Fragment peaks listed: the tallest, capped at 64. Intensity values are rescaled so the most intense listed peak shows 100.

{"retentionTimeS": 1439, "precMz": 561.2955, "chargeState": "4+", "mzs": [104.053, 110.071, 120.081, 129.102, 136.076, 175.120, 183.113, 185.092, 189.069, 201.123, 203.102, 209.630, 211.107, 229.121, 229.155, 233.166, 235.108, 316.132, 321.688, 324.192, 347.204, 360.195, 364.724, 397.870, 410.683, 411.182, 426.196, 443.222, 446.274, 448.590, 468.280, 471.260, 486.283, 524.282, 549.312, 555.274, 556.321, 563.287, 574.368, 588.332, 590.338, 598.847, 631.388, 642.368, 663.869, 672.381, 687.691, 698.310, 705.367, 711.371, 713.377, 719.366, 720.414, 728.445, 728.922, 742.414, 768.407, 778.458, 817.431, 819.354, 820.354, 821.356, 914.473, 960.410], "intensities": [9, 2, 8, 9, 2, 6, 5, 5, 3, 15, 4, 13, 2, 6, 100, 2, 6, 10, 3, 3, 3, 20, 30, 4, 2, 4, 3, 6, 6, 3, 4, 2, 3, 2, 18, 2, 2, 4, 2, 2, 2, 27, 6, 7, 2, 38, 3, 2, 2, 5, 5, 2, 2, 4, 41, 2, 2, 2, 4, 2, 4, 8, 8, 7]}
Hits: unidentified

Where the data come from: Sample organism: Akkermansia muciniphila ATCC BAA-835. Recorded for this sample: strain: MucT (ATCC BAA-835); material: cells; medium: basal medium; treatment: vehicle control; time: 12 h. Proteins were digested with trypsin. Spectra were recorded on Orbitrap Exploris 480 using HCD fragmentation.